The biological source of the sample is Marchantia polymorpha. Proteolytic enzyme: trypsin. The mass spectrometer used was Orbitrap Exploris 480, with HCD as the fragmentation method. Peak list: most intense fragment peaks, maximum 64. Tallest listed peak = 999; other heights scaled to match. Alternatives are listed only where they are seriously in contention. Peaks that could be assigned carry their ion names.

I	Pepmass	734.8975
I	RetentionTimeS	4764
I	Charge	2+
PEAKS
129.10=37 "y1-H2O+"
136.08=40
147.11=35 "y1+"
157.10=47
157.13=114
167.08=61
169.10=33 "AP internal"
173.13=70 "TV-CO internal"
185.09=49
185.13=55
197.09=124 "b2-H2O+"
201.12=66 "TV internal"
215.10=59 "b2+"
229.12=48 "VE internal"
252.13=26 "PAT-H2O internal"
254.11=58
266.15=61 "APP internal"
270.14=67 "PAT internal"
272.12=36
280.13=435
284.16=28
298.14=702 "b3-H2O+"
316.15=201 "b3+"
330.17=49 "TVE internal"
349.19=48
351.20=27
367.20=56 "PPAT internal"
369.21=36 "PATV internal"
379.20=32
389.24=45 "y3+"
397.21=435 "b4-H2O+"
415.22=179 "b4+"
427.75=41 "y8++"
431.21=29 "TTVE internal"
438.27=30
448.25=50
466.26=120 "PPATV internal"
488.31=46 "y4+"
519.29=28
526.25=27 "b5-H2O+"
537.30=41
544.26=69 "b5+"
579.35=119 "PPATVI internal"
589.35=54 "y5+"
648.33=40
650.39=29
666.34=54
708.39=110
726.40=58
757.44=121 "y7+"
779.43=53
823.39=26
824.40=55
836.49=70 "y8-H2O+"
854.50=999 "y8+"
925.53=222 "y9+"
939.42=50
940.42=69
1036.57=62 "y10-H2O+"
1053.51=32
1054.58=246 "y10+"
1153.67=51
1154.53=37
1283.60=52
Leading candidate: (ac)-ATTVEAPPATVIEK
Certainty: 99%
Other contenders: none in contention
Mods: acetylation on the N-terminus; Chemical formula: C65H109N15O23; Calculated monoisotopic mass: 1467.7821 Da; Precursor mass error: -1.1 ppm; Matched intensity: 71%; Bonds covered: 10 of 13; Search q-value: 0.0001; From protein: UTP--glucose-1-phosphate uridylyltransferase (AXG93_267s1180, A0A176VMI2); Organism: Marchantia polymorpha; Stretches of unproven order: A1-T2, P8-A9, I12-E13